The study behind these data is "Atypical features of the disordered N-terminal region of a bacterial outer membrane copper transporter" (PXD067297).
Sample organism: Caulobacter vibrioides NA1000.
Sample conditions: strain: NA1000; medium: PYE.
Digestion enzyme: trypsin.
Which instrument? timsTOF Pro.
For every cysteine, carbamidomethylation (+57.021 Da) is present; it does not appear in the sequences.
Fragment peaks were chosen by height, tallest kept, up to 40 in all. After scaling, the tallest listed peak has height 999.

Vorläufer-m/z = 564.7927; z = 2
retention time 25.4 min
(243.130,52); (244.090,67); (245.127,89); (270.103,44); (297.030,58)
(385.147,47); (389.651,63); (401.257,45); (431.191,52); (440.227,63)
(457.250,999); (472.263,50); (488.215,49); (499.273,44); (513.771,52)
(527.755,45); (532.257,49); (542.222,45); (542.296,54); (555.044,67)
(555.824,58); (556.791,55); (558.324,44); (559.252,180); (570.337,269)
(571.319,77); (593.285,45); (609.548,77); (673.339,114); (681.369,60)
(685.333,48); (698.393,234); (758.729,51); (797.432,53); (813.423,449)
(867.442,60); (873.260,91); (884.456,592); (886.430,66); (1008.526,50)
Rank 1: MLADQIPNAR (confidence 99%)
Modifications: none; Molecular formula: C47H81N15O15S; Calculated monoisotopic mass: 1127.5757 Da; Matched intensity: 67%; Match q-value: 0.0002; Protein match: ADP-heptose--LPS heptosyltransferase (CCNA_00390, A0A0H3C4G4); Precursor neutral mass: 1127.571 Da
Interpreted peaks:
(243.130,52) none; (244.090,67) int(DQ); (245.127,89) b2; (270.103,44) none; (297.030,58) none
(385.147,47) none; (389.651,63) none; (401.257,45) none; (431.191,52) b4; (440.227,63) y4-NH3
(457.250,999) y4; (472.263,50) none; (488.215,49) none; (499.273,44) y9^2; (513.771,52) none
(527.755,45) none; (532.257,49) none; (542.222,45) b5-NH3; (542.296,54) none; (555.044,67) none
(555.824,58) none; (556.791,55) none; (558.324,44) none; (559.252,180) b5; (570.337,269) y5
(571.319,77) none; (593.285,45) none; (609.548,77) none; (673.339,114) none; (681.369,60) y6-NH3
(685.333,48) none; (698.393,234) y6; (758.729,51) none; (797.432,53) none; (813.423,449) y7
(867.442,60) none; (873.260,91) none; (884.456,592) y8; (886.430,66) none; (1008.526,50) none